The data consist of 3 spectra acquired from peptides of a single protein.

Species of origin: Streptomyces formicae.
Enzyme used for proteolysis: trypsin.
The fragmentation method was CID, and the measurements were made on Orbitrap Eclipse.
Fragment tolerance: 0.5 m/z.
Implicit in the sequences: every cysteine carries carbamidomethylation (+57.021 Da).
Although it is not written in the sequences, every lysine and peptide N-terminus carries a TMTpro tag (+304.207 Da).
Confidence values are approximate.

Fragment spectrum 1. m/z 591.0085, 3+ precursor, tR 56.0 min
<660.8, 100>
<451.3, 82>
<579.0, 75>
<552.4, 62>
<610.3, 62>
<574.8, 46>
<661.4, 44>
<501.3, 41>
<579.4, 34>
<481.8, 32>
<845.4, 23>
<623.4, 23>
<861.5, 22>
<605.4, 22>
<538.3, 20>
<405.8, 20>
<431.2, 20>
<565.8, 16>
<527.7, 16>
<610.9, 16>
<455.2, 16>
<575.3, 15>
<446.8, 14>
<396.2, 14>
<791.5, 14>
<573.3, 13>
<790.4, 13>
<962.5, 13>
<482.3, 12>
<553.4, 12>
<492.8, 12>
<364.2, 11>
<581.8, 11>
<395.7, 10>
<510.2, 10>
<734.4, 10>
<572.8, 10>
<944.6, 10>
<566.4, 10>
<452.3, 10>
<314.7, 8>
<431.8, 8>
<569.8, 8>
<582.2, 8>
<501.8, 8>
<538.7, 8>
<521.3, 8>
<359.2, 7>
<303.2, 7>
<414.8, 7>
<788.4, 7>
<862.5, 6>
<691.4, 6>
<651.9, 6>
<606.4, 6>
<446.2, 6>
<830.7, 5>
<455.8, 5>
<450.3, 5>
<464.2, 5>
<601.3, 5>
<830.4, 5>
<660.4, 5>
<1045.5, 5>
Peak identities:
y1+	451.3
y2+	552.4
y3+	623.4
y6++	455.8
b4+	691.4
b5+	790.4
b6+	861.5
b6++	431.2
b7+	962.5
b7++	481.8
b8++	510.2
b9++	574.8
b10++	610.3
b11++	660.8
y3-H2O+	605.4
y4-H2O+	734.4
y5-H2O+	791.5
b7-H2O+	944.6
b8-H2O++	501.3
b9-H2O++	565.8
b10-H2O++	601.3
b11-H2O++	651.9
y1+ iso1	452.3
y2+ iso1	553.4
b6+ iso1	862.5
Interpretation: ATVDVATGEATK (confidence 99%)

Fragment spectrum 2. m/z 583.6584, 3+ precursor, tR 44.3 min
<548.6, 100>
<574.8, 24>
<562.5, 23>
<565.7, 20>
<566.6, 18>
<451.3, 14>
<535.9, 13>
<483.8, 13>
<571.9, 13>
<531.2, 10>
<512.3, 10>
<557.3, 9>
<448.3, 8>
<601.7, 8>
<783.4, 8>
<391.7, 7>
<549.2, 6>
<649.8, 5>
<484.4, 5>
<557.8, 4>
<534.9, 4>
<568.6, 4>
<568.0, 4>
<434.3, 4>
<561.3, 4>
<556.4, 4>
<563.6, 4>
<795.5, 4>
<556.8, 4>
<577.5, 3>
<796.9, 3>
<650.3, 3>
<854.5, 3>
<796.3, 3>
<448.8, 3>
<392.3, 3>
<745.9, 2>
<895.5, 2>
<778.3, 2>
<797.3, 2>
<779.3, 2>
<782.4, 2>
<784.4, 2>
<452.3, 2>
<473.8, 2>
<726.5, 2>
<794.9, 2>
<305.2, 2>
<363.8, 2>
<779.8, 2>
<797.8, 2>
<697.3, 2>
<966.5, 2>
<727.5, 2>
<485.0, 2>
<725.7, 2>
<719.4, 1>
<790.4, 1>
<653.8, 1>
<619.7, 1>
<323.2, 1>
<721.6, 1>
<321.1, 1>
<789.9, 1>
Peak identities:
y1+	451.3
y4+	783.4
y5+	854.5
b5+	782.4
b5++	391.7
b6+	895.5
b6++	448.3
b7++	483.8
b8++	512.3
b10++	649.8
y1-NH3+	434.3
y2-H2O+	561.3
y2-NH3+	562.5
y1+ iso1	452.3
y2-NH3+ iso1	563.6
y4+ iso1	784.4
Interpretation: PGHADLAGM[Oxidation]QK (confidence 99%)

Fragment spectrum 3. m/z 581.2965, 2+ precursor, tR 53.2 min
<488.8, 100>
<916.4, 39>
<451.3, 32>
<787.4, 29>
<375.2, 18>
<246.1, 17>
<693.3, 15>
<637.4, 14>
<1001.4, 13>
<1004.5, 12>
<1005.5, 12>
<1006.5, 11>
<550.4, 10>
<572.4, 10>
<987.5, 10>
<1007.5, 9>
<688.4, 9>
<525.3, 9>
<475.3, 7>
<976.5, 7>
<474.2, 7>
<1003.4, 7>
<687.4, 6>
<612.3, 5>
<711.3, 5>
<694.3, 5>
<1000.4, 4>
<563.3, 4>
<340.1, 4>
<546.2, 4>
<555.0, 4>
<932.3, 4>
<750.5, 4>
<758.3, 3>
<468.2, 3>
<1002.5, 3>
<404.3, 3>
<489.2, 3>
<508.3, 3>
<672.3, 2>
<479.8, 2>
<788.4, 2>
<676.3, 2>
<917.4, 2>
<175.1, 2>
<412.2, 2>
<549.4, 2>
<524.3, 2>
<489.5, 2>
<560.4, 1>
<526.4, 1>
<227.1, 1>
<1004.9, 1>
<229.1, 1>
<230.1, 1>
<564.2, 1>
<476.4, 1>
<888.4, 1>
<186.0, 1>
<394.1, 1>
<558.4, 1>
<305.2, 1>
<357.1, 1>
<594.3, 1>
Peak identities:
y1+	175.1
y2+	246.1
y3+	375.2
y5+	637.4
b1+	468.2
b2+	525.3
b3+	672.3
b4+	787.4
b5+	916.4
b6+	987.5
b2-NH3+	508.3
precursor-H2O++	572.4
b2+ iso1	526.4
b4+ iso1	788.4
b5+ iso1	917.4
Interpretation: YGFDEAR (confidence 99%)

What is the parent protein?
Chorismate synthase (aroC, A0A291Q388).

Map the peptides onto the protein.
PGHADLAGMQK (118-128), YGFDEAR (129-135), ATVDVATGEATK (330-341).

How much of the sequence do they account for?
The protein has 397 residues and they cover 30 of them (8%).